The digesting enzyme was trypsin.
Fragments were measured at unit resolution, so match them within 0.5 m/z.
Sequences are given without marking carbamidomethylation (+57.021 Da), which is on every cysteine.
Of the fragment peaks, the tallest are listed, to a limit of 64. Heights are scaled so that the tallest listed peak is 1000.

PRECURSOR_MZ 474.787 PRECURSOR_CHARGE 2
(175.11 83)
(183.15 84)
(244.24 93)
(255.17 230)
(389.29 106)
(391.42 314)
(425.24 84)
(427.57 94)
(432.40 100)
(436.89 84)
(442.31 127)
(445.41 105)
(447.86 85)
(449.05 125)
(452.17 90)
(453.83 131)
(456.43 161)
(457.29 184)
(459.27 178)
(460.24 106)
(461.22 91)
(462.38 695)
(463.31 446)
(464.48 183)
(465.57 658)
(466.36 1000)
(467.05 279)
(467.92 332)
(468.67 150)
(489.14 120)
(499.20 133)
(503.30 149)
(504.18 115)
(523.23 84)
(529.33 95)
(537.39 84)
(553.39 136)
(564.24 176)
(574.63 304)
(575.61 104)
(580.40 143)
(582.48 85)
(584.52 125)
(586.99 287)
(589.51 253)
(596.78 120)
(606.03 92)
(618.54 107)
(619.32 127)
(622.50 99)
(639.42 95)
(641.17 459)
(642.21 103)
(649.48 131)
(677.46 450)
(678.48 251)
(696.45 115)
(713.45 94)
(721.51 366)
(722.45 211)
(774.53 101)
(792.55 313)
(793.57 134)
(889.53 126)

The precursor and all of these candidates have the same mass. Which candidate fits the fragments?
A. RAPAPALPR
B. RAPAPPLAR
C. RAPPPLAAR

RAPAPALPR, labeled A. The matched b and y ions number 8 for A, 6 for B and 4 for C.

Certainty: secure
Interpreted peaks:
465.57,parent-H2O^2
677.46,b7
721.51,y7
792.55,y8
678.48,b7 M+1
255.17,y2-NH3
722.45,y7 M+1
456.43,y4
553.39,y5
793.57,y8 M+1
774.53,b8
175.11,y1